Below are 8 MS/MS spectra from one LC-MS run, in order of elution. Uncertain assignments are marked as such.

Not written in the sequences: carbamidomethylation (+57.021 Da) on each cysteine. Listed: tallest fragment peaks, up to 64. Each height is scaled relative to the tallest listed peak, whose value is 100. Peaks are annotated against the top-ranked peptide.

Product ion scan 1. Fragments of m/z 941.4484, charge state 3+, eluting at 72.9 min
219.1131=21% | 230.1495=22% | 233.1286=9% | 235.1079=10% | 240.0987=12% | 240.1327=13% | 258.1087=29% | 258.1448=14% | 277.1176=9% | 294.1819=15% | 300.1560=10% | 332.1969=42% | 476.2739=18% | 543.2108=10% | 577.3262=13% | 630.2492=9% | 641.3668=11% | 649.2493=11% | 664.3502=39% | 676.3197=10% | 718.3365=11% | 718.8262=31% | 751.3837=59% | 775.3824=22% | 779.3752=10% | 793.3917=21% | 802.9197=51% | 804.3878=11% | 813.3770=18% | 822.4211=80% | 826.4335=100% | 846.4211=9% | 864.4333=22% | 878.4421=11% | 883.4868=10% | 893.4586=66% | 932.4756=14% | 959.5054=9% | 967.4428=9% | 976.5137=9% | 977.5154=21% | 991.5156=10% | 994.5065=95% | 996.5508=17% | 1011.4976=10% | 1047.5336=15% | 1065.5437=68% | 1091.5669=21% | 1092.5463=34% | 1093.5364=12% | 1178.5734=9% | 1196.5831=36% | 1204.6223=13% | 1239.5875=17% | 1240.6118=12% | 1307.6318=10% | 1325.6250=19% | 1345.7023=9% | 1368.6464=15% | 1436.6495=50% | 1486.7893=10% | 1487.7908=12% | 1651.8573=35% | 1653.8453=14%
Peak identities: a2 (230.1495) | int(EQ-H2O) (240.0987) | b2-H2O (240.1327) | int(EQ) (258.1087) | b2 (258.1448) | int(FE) (277.1176) | int(ALD) (300.1560) | y4 (476.2739) | y5 (577.3262) | y6 (664.3502) | b5-H2O (676.3197) | y14-H2O++ (718.3365) | y14-NH3++ (718.8262) | y7 (751.3837) | b6-H2O (775.3824) | b6 (793.3917) | b13++ (813.3770) | y8 (822.4211) | b7-H2O (846.4211) | b7 (864.4333) | y9 (893.4586) | b8-H2O (959.5054) | b8 (977.5154) | y10 (994.5065) | y11-H2O (1047.5336) | y11 (1065.5437) | b9 (1092.5463) | y12-H2O (1178.5734) | y12 (1196.5831) | y13 (1325.6250) | b11 (1368.6464) | y14-NH3 (1436.6495)
Candidate: EKLCYVALDFEQEMATAASSTSLEK at M+1 (confidence 99%)
Elemental formula: C121H193N29O44S2
Calculated monoisotopic mass: 2820.3198 Da
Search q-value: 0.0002
Observed mass: 2821.323 Da (M+1 peak)

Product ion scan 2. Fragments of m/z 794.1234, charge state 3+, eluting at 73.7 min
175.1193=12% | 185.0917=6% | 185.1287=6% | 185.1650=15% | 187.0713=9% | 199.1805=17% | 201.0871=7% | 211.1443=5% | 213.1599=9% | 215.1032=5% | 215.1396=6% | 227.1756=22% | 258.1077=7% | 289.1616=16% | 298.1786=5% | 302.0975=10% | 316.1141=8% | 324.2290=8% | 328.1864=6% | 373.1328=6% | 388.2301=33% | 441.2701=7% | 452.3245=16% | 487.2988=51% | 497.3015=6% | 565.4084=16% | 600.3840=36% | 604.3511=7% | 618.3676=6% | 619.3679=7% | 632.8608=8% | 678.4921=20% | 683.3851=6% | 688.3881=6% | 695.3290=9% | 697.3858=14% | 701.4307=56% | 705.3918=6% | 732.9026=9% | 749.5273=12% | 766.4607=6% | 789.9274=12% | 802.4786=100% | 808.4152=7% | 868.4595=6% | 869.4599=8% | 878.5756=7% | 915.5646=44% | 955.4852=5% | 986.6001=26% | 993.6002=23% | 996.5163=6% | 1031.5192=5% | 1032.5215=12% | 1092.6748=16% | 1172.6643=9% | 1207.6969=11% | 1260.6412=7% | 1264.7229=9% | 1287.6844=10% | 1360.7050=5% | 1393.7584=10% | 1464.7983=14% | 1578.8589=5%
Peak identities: y1 (175.1193) | int(IA) (185.1287) | int(LV-CO) (185.1650) | int(GE) (187.0713) | int(LI-CO) (199.1805) | int(AE) (201.0871) | int(PL) (211.1443) | int(LV) (213.1599) | int(DV) (215.1032) | int(LT) (215.1396) | int(LI) (227.1756) | int(GEA) (258.1077) | y2 (289.1616) | int(DGE) (302.0975) | int(AED) (316.1141) | int(PLI) (324.2290) | int(DGEA) (373.1328) | y3 (388.2301) | b4 (452.3245) | y4 (487.2988) | b9++ (497.3015) | b5 (565.4084) | y5 (600.3840) | b11++ (604.3511) | b12++ (632.8608) | b6 (678.4921) | b13++ (697.3858) | y6 (701.4307) | b14++ (732.9026) | b7 (749.5273) | y7 (802.4786) | b8 (878.5756) | y8 (915.5646) | y9 (986.6001) | b9 (993.6002) | b10 (1092.6748) | y11 (1172.6643) | b11 (1207.6969) | b12 (1264.7229) | y12 (1287.6844) | b13 (1393.7584) | b14 (1464.7983)
Candidate: KPLIIIAEDVDGEALTTLVVNR at M+1 (confidence 99%)
Elemental formula: C106H183N27O34
Calculated monoisotopic mass: 2378.3421 Da
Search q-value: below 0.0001
Observed mass: 2379.348 Da (M+1 peak)

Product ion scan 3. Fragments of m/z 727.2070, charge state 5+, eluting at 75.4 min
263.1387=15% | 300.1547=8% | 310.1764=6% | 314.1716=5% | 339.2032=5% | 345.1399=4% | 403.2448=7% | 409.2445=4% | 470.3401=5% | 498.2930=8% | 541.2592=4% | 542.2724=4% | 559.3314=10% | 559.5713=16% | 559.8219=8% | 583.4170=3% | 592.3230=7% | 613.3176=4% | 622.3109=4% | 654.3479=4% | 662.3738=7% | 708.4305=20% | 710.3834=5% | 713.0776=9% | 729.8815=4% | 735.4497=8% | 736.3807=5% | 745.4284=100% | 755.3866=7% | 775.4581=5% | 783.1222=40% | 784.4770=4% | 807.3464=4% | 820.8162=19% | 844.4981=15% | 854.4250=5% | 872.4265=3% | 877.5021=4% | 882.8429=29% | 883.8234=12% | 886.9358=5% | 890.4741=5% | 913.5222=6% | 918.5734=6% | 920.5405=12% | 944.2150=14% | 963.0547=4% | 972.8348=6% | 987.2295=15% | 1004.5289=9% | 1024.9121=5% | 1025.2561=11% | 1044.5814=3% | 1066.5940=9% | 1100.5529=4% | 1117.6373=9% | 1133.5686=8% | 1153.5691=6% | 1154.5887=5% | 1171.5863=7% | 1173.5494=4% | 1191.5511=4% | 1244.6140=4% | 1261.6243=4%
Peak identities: int(VY) (263.1387) | int(ALD) (300.1547) | y2 (310.1764) | int(IEA) (314.1716) | int(PLQ) (339.2032) | b4 (345.1399) | y3 (409.2445) | b6-H2O (541.2592) | b7-H2O (654.3479) | y18+++ (713.0776) | y12++ (735.4497) | y19+++ (745.4284) | y20+++ (783.1222) | y21+++ (820.8162) | y22+++ (844.4981) | b9-H2O (854.4250) | b9 (872.4265) | y23+++ (882.8429) | y24+++ (920.5405) | y25+++ (944.2150) | y26+++ (987.2295) | y27+++ (1024.9121) | b11 (1100.5529) | y19++ (1117.6373) | b12-H2O (1153.5691) | b12 (1171.5863)
Candidate: GEGTTLIEALDAILPPSRPTEKPLRLPLQDVYK at M+1 (confidence 90%)
Elemental formula: C164H272N42O50
Calculated monoisotopic mass: 3630.0032 Da
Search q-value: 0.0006
Observed mass: 3630.999 Da (M+1 peak)

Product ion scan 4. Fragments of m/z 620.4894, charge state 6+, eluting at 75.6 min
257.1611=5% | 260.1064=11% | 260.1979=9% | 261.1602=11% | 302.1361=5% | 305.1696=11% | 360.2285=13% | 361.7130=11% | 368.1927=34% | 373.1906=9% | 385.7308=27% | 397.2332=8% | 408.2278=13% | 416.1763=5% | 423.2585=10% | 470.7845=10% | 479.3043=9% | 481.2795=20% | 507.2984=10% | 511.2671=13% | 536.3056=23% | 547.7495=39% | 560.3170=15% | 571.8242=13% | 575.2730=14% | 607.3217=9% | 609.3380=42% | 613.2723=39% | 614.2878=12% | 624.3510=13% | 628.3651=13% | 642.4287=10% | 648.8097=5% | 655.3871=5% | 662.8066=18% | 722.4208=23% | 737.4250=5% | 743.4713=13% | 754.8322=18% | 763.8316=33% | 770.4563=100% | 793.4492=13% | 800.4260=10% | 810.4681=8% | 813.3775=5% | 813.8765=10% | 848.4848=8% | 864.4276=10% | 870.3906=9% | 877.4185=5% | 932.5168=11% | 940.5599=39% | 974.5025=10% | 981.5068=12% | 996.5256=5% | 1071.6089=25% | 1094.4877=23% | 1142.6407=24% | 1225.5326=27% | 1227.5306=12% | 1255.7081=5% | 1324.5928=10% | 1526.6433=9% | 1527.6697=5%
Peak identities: int(AMG) (260.1064) | y2 (260.1979) | int(VSD) (302.1361) | int(PAAQ) (368.1927) | int(IAMG) (373.1906) | y6++ (385.7308) | int(SDVN) (416.1763) | y3 (423.2585) | y8++ (470.7845) | int(PAAQL) (481.2795) | int(PLHY) (511.2671) | y9++ (536.3056) | b9++ (547.7495) | y4 (560.3170) | y10++ (571.8242) | b5 (607.3217) | int(PAAQLQ) (609.3380) | b10++ (613.2723) | int(PLHYI) (624.3510) | y11++ (628.3651) | b11++ (662.8066) | b13-H2O++ (754.8322) | b13++ (763.8316) | y6 (770.4563) | b14++ (813.3775) | b14++ iso1 (813.8765) | y15++ (848.4848) | b15++ (870.3906) | y17++ (932.5168) | y8 (940.5599) | y9 (1071.6089) | b9 (1094.4877) | y10 (1142.6407) | b10 (1225.5326) | y11 (1255.7081) | b11 (1324.5928) | b13 (1526.6433)
Candidate: LQVEHPCTEMVSDVNLPAAQLQIAMGLPLHYIK at M+2 (confidence 95%)
Elemental formula: C165H267N43O48S3
Calculated monoisotopic mass: 3714.8936 Da
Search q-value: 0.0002
Observed mass: 3716.893 Da (M+2 peak)

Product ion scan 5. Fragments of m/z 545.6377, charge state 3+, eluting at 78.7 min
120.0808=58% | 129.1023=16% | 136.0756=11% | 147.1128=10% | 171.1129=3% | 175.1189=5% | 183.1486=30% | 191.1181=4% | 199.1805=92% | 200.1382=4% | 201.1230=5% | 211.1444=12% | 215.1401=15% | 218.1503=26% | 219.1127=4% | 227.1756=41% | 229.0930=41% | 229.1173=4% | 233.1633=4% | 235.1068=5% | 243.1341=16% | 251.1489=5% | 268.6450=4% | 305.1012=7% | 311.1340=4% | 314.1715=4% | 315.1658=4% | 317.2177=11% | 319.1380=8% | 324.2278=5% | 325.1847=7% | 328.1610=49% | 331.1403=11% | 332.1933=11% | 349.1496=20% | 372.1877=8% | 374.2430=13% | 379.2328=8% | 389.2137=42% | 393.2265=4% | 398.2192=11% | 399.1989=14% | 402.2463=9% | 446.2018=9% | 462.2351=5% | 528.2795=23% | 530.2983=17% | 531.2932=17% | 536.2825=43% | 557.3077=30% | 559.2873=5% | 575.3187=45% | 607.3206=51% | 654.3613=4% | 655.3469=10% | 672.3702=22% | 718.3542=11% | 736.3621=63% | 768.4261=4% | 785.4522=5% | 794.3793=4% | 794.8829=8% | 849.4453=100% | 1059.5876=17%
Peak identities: immonium F (120.0808) | y1-H2O (129.1023) | y1 (147.1128) | int(PI-CO) (183.1486) | int(AF-CO) (191.1181) | a2 (199.1805) | y2-H2O (200.1382) | y2-NH3 (201.1230) | int(PI) (211.1444) | int(LE-CO) (215.1401) | y2 (218.1503) | int(AF) (219.1127) | b2 (227.1756) | int(FS) (235.1068) | int(LE) (243.1341) | y5++ (268.6450) | int(LEA) (314.1715) | y3-NH3 (315.1658) | int(FGN) (319.1380) | int(PIL) (324.2278) | int(NPI) (325.1847) | int(FSN-H2O) (331.1403) | y3 (332.1933) | int(FSN) (349.1496) | y4-NH3 (372.1877) | b3 (374.2430) | y4 (389.2137) | int(FSNP) (446.2018) | int(IFSN) (462.2351) | y10++ (530.2983) | y5 (536.2825) | b5-H2O (557.3077) | b5 (575.3187) | y6 (607.3206) | b6-H2O (654.3613) | b6-NH3 (655.3469) | b6 (672.3702) | y7-H2O (718.3542) | y7 (736.3621) | b7-NH3 (768.4261) | b7 (785.4522) | y8 (849.4453) | y10 (1059.5876)
Candidate: LIFSNPILEAFGNAK at M+1 (confidence 99%)
Elemental formula: C77H120N18O21
Calculated monoisotopic mass: 1632.8875 Da
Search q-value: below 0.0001
Observed mass: 1633.891 Da (M+1 peak)

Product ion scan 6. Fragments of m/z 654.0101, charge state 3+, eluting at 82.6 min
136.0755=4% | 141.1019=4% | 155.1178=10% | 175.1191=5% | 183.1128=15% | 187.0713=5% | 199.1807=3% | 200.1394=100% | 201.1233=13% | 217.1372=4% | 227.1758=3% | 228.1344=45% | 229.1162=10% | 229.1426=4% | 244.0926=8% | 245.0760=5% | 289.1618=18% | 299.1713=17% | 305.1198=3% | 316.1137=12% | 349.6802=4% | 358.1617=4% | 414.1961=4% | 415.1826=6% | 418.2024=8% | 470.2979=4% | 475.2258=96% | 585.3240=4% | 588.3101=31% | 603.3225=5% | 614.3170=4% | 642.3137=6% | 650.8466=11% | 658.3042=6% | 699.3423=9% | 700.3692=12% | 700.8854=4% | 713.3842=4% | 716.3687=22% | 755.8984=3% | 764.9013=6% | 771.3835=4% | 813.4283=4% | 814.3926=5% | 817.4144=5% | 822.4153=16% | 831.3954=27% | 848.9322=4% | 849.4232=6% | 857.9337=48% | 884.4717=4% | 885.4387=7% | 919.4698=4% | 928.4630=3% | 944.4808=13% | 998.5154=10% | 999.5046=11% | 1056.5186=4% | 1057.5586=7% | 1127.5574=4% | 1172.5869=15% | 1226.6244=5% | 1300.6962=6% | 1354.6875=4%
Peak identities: y1 (175.1191) | a2 (201.1233) | b2 (229.1162) | y2 (289.1618) | b3 (358.1617) | y5 (603.3225) | y7 (817.4144)
Candidate: DIEIIDLDTIDVSNLNR at M+2 (confidence 70%); or anything else (confidence 30%)
Observed mass: 1959.008 Da (M+2 peak)

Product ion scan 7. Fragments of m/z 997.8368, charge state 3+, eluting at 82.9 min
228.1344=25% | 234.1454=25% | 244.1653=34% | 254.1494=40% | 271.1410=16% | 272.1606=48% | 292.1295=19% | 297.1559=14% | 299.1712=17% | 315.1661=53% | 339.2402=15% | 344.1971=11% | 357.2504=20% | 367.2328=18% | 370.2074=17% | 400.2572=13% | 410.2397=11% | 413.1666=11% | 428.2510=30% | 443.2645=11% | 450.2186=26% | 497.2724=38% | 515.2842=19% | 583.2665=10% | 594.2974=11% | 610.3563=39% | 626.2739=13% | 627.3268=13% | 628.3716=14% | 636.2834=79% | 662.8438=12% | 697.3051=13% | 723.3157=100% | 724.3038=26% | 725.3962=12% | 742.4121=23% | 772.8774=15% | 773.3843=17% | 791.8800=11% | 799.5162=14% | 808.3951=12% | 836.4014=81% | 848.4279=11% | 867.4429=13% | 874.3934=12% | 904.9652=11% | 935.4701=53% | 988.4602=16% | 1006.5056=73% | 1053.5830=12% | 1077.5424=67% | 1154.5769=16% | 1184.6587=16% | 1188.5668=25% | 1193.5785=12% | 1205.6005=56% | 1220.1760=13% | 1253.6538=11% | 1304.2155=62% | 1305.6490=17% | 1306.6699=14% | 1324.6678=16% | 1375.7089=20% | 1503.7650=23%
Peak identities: int(LN) (228.1344) | y2 (234.1454) | int(QAA) (271.1410) | int(AYG) (292.1295) | b3-H2O (297.1559) | int(AVQ) (299.1712) | b3 (315.1661) | int(AAVQ) (370.2074) | a4 (400.2572) | b4-H2O (410.2397) | int(PDEA) (413.1666) | b4 (428.2510) | y4 (450.2186) | b5-H2O (497.2724) | b5 (515.2842) | y12-H2O++ (594.2974) | b6-H2O (610.3563) | b6 (628.3716) | y6 (636.2834) | y7 (723.3157) | b7 (742.4121) | y8 (836.4014) | y9 (935.4701) | y10 (1006.5056) | y11 (1077.5424) | b11 (1154.5769) | y12-NH3 (1188.5668) | y12 (1205.6005) | b13-H2O (1306.6699) | b13 (1324.6678) | y14 (1375.7089) | y16 (1503.7650)
Candidate: SLNLSINPDEAVAYGAAVQAAVLSGETDSK at M+1 (confidence 99%)
Elemental formula: C128H208N34O48
Calculated monoisotopic mass: 2989.4880 Da
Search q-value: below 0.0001
Observed mass: 2990.489 Da (M+1 peak)

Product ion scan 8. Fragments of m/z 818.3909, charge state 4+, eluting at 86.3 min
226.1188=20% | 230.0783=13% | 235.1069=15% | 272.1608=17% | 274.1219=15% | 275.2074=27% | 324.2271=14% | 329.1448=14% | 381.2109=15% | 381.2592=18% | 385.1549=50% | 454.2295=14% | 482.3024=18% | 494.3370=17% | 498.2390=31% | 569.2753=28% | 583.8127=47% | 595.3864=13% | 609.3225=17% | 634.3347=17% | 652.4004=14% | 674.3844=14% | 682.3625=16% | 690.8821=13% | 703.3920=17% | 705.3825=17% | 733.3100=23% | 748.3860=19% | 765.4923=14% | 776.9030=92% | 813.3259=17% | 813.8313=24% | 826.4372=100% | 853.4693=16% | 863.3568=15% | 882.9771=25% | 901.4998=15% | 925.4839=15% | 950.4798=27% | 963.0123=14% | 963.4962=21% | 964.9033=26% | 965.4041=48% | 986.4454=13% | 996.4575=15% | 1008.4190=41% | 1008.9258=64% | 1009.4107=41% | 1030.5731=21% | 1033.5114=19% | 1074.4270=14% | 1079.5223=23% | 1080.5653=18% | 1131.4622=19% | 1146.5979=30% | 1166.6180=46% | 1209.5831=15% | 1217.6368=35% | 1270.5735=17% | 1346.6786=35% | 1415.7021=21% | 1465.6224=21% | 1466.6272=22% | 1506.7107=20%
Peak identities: b3 (272.1608) | y3 (381.2109) | b5 (482.3024) | b6 (595.3864) | b7 (652.4004) | y12++ (733.3100) | b8 (765.4923) | y13++ (813.3259) | y13++ iso1 (813.8313) | y16++ (964.9033) | y16++ iso1 (965.4041) | y17++ (1008.4190) | y17++ iso1 (1008.9258) | y12 (1465.6224) | y12 iso1 (1466.6272)
Candidate: TGIPIIGIIENMSGFVCPHCSDCTNIFSK at M+3 (confidence 85%); or anything else (confidence 15%)
Elemental formula: C141H223N37O44S4
Calculated monoisotopic mass: 3266.5232 Da
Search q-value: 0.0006
Observed mass: 3269.534 Da (M+3 peak)

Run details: The sample originates from Psylliodes chrysocephalus. Sample details: material: whole body, adult females (pool of 4). Peptides were produced with trypsin as the protease. The measurements used Q Exactive as the mass spectrometer and HCD for fragmentation.